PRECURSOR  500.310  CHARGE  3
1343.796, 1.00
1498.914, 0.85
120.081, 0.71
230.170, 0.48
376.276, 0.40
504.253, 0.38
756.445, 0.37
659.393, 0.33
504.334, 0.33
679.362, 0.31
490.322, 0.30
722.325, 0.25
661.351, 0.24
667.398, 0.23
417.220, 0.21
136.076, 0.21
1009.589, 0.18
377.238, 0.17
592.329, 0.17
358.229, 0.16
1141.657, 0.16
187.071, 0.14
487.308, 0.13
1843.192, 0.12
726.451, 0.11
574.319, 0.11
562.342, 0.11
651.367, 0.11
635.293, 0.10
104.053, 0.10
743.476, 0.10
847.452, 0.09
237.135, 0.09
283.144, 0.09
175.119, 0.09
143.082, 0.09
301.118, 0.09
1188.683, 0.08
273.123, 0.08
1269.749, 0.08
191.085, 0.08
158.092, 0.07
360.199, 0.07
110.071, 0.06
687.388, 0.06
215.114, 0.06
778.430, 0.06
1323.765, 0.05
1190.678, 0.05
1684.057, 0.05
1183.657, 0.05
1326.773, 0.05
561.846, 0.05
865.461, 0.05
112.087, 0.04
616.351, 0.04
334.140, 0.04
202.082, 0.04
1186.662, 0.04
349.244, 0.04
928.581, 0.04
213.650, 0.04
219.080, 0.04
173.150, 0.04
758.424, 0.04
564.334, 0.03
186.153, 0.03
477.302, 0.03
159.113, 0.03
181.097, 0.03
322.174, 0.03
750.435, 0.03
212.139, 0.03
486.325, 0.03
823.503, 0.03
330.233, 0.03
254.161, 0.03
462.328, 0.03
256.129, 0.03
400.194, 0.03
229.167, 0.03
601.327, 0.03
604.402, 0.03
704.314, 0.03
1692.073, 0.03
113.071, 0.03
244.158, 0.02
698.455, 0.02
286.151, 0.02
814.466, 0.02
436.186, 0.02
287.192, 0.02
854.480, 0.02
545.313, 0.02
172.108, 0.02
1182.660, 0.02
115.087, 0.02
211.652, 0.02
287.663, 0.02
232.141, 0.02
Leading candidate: (+229.16)-FLPRPPGEK(+229.16) (99%)
Modified residues: a TMT 6/10/11-plex tag on the N-terminus and a TMT 6/10/11-plex tag on K9
Elemental formula: C65[13C]8H117N15[15N]2O16
Theoretical neutral mass: 1497.9073 Da
Matched intensity: 37%
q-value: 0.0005
Protein's organism: Homo sapiens
Residues whose order the peaks leave open: P3-R4, G7-E8
Annotated peaks: precursor = 1498.914, imm F = 120.081, intact tag = 230.170, y1 = 376.276, y5 = 756.445, y4 = 659.393, b2 = 490.322, b1 = 377.238, y2-18 = 487.308, b4-17 = 726.451, y3 = 562.342, b4 = 743.476, y8^2 = 561.846, imm R-17 = 112.087, a1 = 349.244, b5-17 = 823.503, a2 = 462.328, y2-18^2 = 244.158, y3-17 = 545.313

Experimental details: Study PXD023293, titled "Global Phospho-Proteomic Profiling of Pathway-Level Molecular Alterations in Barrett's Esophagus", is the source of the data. The sample was prepared from Homo sapiens. Proteolysis was carried out with trypsin. Instrument = Q Exactive HF-X. The peak lists were processed by MaxQuant, which moves fragments of known charge to their 1+ m/z.